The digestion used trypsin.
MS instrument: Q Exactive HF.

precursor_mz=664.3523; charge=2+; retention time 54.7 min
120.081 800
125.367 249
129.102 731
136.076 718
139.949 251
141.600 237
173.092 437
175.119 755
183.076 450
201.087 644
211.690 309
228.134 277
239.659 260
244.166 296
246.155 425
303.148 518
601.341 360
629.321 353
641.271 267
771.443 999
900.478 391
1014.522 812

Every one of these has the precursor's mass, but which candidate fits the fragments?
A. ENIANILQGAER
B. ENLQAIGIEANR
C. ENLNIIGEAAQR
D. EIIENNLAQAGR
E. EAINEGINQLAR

E, sequence EAINEGINQLAR.

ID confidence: high
Fragment matches:
173.092,a2
175.119,y1
183.076,b2-H2O
201.087,b2
228.134,IN internal
246.155,y2
601.341,y5
771.443,y7
900.478,y8
1014.522,y9